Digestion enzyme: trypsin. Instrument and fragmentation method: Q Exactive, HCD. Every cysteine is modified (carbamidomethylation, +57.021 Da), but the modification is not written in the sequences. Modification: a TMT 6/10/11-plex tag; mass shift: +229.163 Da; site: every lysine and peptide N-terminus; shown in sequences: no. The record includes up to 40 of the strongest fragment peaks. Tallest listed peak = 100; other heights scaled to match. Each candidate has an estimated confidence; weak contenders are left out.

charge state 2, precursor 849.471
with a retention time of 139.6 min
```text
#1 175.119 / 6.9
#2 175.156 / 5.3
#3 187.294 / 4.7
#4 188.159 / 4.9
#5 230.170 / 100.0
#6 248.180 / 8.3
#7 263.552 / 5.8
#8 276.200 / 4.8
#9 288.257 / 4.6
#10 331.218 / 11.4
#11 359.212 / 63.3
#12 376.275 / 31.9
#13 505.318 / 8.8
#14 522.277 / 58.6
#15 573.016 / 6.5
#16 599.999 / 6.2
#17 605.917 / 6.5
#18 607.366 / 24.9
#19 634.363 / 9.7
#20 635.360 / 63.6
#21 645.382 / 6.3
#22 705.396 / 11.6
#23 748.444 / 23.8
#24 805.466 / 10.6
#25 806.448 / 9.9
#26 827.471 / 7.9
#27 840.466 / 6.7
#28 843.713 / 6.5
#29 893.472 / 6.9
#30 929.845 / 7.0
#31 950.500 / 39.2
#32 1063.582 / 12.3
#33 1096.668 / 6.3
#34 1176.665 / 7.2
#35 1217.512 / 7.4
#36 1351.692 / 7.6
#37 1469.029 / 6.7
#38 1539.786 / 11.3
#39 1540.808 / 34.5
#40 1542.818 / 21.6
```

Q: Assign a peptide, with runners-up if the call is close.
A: EYLLGSTAEEK [near certain, 99%]

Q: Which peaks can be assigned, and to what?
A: 230.170: intact tag, 635.360: b3, 359.212: b1, 522.277: b2, 950.500: y7, 376.275: y1, 607.366: a3, 748.444: b4, 1063.582: y8, 705.396: y4, 331.218: a1, 805.466: b5, 806.448: y5, 634.363: y3, 505.318: y2, 1176.665: y9, 893.472: y6, 840.466: precursor-H2O²⁺